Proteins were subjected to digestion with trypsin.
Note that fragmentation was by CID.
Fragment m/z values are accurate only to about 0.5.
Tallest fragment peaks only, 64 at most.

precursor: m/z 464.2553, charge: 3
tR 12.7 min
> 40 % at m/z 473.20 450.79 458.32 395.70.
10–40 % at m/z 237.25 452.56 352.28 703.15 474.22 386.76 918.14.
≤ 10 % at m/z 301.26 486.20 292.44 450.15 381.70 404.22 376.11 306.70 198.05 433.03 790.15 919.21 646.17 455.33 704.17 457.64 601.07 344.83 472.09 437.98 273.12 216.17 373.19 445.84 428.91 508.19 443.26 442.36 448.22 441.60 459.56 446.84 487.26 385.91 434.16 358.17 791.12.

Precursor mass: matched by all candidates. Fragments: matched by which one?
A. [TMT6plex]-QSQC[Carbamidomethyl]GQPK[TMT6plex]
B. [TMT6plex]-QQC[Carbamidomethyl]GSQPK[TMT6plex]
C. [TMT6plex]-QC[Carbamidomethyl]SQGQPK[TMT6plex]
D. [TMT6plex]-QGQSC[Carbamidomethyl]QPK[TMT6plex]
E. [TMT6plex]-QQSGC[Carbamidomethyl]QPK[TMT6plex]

B fits best. Compare the matched b and y ions: 9 for A, 13 for B, 8 for C, 9 for D and 10 for E.

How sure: 0.99
Peak annotations:
y2 2+	237.25
y4 2+	344.83
b4 2+	352.28
y5 2+	373.19
y1	376.11
b5-H2O 2+	386.76
b5 2+	395.70
b6-H2O 2+	450.79
parent-H2O 3+	458.32
y2	473.20
y2 M+1	474.22
b2	486.20
b2 M+1	487.26
b3	646.17
b4	703.15
b4 M+1	704.17
b5	790.15
b5 M+1	791.12
b6	918.14
b6 M+1	919.21